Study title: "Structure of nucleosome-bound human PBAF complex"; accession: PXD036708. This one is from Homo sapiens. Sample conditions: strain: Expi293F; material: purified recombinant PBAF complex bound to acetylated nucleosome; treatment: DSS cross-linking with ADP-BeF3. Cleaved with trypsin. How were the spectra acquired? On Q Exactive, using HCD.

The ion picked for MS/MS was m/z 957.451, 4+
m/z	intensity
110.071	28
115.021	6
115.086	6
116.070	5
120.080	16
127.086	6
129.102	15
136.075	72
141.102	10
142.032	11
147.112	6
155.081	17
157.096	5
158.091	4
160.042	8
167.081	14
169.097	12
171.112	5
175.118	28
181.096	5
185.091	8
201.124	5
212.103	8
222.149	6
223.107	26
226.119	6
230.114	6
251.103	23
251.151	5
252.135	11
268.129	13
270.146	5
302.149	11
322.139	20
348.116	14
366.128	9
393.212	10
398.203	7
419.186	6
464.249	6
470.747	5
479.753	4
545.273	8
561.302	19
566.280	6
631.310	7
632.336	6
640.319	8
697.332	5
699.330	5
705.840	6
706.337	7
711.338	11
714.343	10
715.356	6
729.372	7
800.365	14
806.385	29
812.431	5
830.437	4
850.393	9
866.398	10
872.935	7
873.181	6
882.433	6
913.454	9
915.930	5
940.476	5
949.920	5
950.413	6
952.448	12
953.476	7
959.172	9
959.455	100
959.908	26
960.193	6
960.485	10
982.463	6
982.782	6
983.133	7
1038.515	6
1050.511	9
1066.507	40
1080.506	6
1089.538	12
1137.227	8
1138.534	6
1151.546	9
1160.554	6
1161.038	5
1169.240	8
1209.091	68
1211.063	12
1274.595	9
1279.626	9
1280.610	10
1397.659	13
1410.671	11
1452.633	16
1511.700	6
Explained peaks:
* 110.071 = imm H
* 120.080 = imm F
* 127.086 = int(PG-CO)
* 129.102 = int(VG-CO)
* 136.075 = imm Y
* 141.102 = int(AP-CO)
* 155.081 = int(PG)
* 157.096 = int(VG)
* 158.091 = y1-NH3+
* 167.081 = int(PS-H2O)
* 169.097 = int(AP)
* 175.118 = y1+
* 185.091 = int(PS)
* 212.103 = int(NP)
* 223.107 = a2+
* 230.114 = int(TQ)
* 251.103 = b2+
* 251.151 = int(HL)
* 252.135 = int(TPA-H2O)
* 270.146 = int(TPA)
* 302.149 = int(PGF)
* 322.139 = b3+
* 393.212 = int(PPPT)
* 398.203 = int(PATQ)
* 419.186 = b4+
* 464.249 = int(PPTPA)
* 561.302 = int(PPPTPA)
* 699.330 = y11++
* 711.338 = y18+++
* 714.343 = b7+
* 800.365 = y6+
* 806.385 = y21+++
* 866.398 = y14++
* 882.433 = b9+
* 913.454 = y7+
* 915.930 = y15++
* 982.463 = y26+++
* 1050.511 = b11+
* 1066.507 = y18++
* 1151.546 = y20-H2O++
* 1160.554 = y20++
* 1169.240 = y32+++
* 1209.091 = y21++
* 1274.595 = y22++
* 1279.626 = b13+
* 1397.659 = y11+
* 1410.671 = b14+
* 1511.700 = y12+
First choice: SYAPPPTPAPATQMPSTPGFVGYNPYSHLAYNNYR (99%)
Formula: C176H248N44O51S | Intensity explained: 59% | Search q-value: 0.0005 | From protein: SWI/SNF-related matrix-associated actin-dependent regulator of chromatin subfamily E member 1 (SMARCE1, Q969G3)